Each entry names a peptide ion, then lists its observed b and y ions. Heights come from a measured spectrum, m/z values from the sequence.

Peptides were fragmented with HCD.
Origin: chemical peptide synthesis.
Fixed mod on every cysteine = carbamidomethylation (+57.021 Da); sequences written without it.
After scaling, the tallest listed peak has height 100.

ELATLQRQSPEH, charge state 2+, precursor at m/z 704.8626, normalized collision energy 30
156.077 100 y1
243.134 19 b2
382.172 39 y3
469.204 10 y4
548.281 22 y9^2+
583.799 32 y10^2+
640.341 15 y11^2+
753.364 18 y6
881.422 23 y7
940.521 18 b8
994.506 16 y8
1027.553 40 b9
1095.554 22 y9
1166.591 22 y10
1253.648 48 b11

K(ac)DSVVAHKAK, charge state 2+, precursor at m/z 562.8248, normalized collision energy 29
147.113 14 y1
218.150 25 y2
286.140 100 b2
373.172 35 b3
483.304 26 y4
554.341 91 y5
653.409 34 y6
839.510 81 y8
954.537 36 y9
978.537 20 b9

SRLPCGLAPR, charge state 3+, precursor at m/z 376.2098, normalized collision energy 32
136.589 3 y2^2+
172.108 2 y3^2+
175.119 47 y1
227.642 2 b4^2+
244.140 31 b2
272.172 34 y2
336.168 5 b6^2+
343.209 66 y3
357.224 100 b3
385.703 2 y7^2+
454.277 3 b4
456.293 28 y4
513.314 96 y5
614.308 5 b5
671.329 39 b6
673.345 19 y6
784.413 4 b7

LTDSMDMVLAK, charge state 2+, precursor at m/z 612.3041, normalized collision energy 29
147.113 14 y1
215.139 38 b2
218.150 13 y2
330.166 2 b3
331.234 19 y3
417.198 3 b4
430.302 8 y4
561.343 8 y5
676.370 22 y6
807.410 18 y7
894.442 40 y8
1009.469 100 y9
1110.517 43 y10

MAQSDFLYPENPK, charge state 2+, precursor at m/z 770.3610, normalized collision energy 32
147.113 2 y1
203.085 10 b2
244.166 16 y2
331.143 11 b3
358.208 15 y3
418.175 2 b4
487.251 3 y4
533.202 3 b5
584.304 100 y5
680.271 2 b6
747.367 42 y6
793.355 1 b7
860.451 16 y7
1007.520 14 y8
1122.547 10 y9
1209.579 18 y10
1337.637 2 y11
1408.674 1 y12

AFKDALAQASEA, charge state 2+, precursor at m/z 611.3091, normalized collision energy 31
219.098 44 y2
219.113 14 b2
306.130 62 y3
323.682 4 b6^2+
347.208 8 b3
359.200 22 b7^2+
377.167 36 y4
423.229 94 b8^2+
458.748 38 b9^2+
462.235 34 b4
502.264 18 b10^2+
505.225 22 y5
533.272 54 b5
566.785 4 b11^2+
576.262 18 y6
646.356 100 b6
717.393 96 b7
845.452 70 b8
916.489 46 b9
1003.505 40 y10